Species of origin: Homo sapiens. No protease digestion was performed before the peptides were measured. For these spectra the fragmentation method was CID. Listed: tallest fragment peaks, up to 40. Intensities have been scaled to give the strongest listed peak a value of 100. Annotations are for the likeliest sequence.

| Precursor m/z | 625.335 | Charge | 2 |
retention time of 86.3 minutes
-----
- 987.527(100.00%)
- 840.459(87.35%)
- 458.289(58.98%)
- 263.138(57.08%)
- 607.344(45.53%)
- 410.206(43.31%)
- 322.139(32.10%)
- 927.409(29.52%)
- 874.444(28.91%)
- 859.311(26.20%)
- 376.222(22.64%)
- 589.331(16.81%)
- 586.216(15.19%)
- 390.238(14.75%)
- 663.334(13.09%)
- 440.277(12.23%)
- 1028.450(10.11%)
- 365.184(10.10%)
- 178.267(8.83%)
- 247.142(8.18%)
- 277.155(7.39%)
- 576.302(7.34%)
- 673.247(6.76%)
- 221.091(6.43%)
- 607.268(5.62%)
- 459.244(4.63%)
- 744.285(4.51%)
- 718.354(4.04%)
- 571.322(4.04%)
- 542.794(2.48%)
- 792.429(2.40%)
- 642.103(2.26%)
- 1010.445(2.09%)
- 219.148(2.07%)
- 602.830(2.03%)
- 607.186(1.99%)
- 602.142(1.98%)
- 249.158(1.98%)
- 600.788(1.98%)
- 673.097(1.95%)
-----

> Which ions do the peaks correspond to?
219.148 = a2+ | 247.142 = b2+ | 263.138 = y2+ | 376.222 = y3+ | 410.206 = b3+ | 718.354 = b6+ | 840.459 = y8+ | 874.444 = b8+ | 987.527 = b9+

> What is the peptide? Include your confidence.
VFYPPNGVIPF
Posterior probability: 99%

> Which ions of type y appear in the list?
y2, y3 and y8.

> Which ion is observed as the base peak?
The signal at m/z 987.527 is annotated b9+: the first 9 residues (VFYPPNGVI), charge 1+.

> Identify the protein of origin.
TBC1 domain family member 19 (TBC1D19, Q8N5T2), residues 356 to 366.